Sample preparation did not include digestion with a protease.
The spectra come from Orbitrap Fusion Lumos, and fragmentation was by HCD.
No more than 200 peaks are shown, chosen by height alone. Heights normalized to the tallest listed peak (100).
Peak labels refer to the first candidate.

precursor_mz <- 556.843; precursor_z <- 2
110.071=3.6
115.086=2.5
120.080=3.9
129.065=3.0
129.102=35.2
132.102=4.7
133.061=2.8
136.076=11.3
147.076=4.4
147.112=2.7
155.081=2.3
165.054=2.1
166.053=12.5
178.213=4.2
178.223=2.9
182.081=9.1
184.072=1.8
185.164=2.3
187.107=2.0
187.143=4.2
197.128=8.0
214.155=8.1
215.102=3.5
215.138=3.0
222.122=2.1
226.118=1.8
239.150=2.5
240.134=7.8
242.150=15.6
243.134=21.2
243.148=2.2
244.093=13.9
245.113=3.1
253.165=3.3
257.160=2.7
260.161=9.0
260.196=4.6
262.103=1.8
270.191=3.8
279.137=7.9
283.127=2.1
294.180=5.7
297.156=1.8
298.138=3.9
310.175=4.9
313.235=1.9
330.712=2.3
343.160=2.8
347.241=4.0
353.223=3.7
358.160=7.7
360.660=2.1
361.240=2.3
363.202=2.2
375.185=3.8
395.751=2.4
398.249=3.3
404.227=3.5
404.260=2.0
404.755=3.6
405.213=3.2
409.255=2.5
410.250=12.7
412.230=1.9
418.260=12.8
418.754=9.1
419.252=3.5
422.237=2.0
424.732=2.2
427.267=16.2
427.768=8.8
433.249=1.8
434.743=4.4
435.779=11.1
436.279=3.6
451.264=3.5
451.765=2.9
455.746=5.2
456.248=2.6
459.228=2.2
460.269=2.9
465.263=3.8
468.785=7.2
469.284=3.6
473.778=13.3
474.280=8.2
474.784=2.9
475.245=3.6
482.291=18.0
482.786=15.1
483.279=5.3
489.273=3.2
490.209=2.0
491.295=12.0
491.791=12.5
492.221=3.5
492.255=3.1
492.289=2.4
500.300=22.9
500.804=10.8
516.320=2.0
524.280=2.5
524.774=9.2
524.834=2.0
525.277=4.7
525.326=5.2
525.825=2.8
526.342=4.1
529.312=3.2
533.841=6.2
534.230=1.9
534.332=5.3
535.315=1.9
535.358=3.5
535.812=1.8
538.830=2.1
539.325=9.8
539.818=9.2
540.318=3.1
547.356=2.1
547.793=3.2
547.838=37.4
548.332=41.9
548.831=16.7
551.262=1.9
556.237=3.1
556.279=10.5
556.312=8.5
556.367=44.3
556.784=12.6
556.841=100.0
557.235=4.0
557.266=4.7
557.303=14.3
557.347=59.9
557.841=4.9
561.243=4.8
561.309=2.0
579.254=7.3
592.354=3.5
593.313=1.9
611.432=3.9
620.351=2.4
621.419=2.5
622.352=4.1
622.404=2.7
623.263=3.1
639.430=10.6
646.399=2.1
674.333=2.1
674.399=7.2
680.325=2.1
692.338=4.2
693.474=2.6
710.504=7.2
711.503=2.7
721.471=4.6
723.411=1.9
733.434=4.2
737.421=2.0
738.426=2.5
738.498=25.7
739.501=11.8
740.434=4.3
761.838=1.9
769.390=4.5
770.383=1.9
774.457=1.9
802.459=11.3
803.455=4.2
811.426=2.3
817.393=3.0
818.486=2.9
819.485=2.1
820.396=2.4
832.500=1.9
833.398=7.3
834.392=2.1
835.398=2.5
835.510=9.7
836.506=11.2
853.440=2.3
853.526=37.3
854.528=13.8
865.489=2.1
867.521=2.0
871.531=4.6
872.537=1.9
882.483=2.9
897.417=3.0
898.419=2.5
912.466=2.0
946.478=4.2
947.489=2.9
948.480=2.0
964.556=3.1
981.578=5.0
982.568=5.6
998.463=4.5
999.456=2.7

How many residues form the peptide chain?
A total of 9 residues.

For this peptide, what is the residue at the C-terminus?
Leucine or isoleucine, i.e. L/I.

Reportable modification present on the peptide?
No, nothing to report.

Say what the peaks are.
132.102 y1+, 260.161 y2+, 375.185 y3+, 871.531 y7+, 242.150 b2+, 398.249 b3+, 526.342 b4+, 639.430 b5+, 738.498 b6+, 853.526 b7+, 427.267 b7++, 981.578 b8+, 491.295 b8++, 243.134 y2-NH3+, 358.160 y3-NH3+, 621.419 b5-H2O+, 622.404 b5-NH3+, 721.471 b6-NH3+, 361.240 b6-NH3++, 835.510 b7-H2O+, 836.506 b7-NH3+, 418.260 b7-H2O++, 418.754 b7-NH3++, 964.556 b8-NH3+, 482.291 b8-H2O++, 482.786 b8-NH3++, 214.155 a2+, 611.432 a5+, 710.504 a6+, 547.838 precursor-H2O++, 548.332 precursor-NH3++, 556.841 precursor++, 187.107 internal VD-CO, 215.102 internal VD, 244.093 internal DQ, 270.191 internal IR, 343.160 internal VDQ, 419.252 b7-NH3++ isotope, 427.768 b7++ isotope, 548.831 precursor-NH3++ isotope, 711.503 a6+ isotope, 739.501 b6+ isotope, 854.528 b7+ isotope, 872.537 y7+ isotope

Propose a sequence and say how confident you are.
QIRKIVDQI, very strong

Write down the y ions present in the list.
y1, y2, y3 and y7.

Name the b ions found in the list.
b2, b3, b4, b5, b6, b7 and b8.

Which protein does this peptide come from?
Probable ATP-dependent RNA helicase DDX5 (DDX5, P17844), residues 261 to 269; it is shared, with other genes numbering 1.